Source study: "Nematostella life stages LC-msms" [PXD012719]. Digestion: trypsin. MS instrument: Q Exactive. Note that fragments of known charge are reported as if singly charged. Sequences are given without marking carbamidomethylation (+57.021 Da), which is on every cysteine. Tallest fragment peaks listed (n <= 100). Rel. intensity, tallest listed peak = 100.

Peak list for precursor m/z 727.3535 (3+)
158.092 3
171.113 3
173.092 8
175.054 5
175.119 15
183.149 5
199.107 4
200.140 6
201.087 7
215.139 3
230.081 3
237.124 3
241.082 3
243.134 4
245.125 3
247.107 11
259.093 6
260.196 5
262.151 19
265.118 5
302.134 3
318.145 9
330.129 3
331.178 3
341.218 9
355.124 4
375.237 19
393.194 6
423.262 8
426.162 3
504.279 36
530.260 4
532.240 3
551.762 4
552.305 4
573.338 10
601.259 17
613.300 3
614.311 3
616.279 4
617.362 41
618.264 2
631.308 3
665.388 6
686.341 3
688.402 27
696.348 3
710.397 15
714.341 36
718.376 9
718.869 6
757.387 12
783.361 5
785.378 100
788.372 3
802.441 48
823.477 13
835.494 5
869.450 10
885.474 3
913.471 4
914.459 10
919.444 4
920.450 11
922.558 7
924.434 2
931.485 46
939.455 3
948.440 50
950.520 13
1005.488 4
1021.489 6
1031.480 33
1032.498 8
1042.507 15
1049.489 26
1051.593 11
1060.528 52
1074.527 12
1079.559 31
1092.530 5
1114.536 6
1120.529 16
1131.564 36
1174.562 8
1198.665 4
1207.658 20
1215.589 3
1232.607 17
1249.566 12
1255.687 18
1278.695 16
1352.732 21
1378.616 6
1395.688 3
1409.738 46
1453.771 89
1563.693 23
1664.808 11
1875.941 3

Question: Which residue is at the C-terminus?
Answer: Residue: arginine (R).

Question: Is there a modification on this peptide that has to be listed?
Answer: No modifications to list.

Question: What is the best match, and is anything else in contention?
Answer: DREAELAYTAEENALEISR, confident, 99%

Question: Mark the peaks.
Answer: {"158.09": "y1-NH3", "173.09": "int(TA)", "175.12": "y1", "201.09": "int(EA)", "215.14": "int(EL-CO)", "237.12": "int(YT-CO)", "241.08": "int(EE-H2O)", "243.13": "int(EL)", "245.13": "y2-NH3", "247.11": "int(YT-H2O)", "259.09": "int(EE)", "262.15": "y2", "265.12": "int(YT)", "302.13": "int(TAE)", "330.13": "int(EAE)", "375.24": "y3", "393.19": "b7++", "504.28": "y4", "551.76": "b10-H2O++", "601.26": "b5", "616.28": "b11-H2O++", "617.36": "y5", "688.40": "y6", "714.34": "b6", "757.39": "a7", "785.38": "b7", "802.44": "y7", "913.47": "y8-H2O", "914.46": "y8-NH3", "920.45": "a8", "931.49": "y8", "948.44": "b8", "1021.49": "a9", "1031.48": "b9-H2O", "1042.51": "y9-H2O", "1049.49": "b9", "1060.53": "y9", "1092.53": "a10", "1114.54": "y10-NH3", "1120.53": "b10", "1131.56": "y10", "1215.59": "y11-NH3", "1232.61": "y11", "1249.57": "b11", "1378.62": "b12", "1395.69": "y12", "1563.69": "b14"}

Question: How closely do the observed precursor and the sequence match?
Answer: -0.3 ppm, based on a calculated m/z of 727.3537.